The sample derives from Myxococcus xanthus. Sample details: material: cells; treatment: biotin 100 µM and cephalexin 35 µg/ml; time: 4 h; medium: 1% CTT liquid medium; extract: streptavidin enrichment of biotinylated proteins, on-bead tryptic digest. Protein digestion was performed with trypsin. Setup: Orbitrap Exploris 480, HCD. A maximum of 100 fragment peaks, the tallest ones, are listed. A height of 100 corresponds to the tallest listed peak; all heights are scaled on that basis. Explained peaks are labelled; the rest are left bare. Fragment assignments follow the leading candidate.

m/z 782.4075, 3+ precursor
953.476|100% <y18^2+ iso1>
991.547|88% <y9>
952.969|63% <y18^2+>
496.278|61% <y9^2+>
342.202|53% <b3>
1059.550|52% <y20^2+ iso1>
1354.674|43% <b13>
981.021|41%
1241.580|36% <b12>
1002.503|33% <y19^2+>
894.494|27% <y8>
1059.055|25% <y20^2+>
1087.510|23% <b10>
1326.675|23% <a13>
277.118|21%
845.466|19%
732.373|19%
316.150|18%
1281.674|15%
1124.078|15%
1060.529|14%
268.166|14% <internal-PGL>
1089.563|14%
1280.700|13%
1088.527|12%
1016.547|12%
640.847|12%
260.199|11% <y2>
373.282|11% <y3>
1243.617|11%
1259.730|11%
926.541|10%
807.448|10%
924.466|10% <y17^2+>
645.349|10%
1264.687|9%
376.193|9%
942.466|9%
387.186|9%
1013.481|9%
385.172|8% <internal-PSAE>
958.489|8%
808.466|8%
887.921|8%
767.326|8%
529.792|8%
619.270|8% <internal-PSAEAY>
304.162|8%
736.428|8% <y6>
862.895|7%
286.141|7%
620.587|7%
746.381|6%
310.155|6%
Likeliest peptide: VELVGGSFFEPGLPSAEAYLLK, carrying a sodium ion in place of a proton (+21.982 Da) at an undetermined site (prob. 90%)